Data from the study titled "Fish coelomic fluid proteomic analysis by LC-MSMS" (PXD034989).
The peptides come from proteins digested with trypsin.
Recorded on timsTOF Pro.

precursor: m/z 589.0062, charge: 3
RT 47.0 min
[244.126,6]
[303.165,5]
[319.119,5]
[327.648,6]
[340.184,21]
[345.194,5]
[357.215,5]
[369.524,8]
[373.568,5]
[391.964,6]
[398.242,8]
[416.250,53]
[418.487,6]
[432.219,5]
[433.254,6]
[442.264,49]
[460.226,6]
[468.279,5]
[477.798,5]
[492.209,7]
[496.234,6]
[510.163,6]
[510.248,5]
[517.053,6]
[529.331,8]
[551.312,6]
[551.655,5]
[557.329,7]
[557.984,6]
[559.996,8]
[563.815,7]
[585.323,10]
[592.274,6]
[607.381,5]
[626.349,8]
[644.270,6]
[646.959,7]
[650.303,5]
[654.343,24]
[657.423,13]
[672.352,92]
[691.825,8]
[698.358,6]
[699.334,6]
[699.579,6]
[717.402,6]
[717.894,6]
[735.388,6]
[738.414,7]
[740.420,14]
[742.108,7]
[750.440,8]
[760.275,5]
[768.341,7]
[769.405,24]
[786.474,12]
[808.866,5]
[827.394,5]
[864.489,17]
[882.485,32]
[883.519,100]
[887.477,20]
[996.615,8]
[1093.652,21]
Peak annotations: y(4)+ (416.250), y(6)+ (657.423), y(7)+ (786.474), y(8)+ (883.519), y(8)++ (442.264), y(9)+ (996.615), y(10)+ (1093.652), y(15)+++ (559.996), b(5)+ (557.329), b(6)+ (672.352), b(7)+ (769.405), b(8)+ (882.485), y(4)-H2O+ (398.242), y(8)-H2O++ (433.254), y(13)-NH3++ (717.402), b(6)-H2O+ (654.343), b(8)-H2O+ (864.489), b(14)-H2O++ (750.440), a(5)+ (529.331), int(LPE) (340.184), int(PEIK) (468.279)
First choice: SKVEIDPLPEIKPATK
Match confidence: 90%
Mods: none
Cleavages seen: 8 of 15
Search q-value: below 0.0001
Protein: Complement component 4 (c4, A0A8C1M4J6)
Order not fixed by the main ion series: K2-I5, I11-K12, P13-K16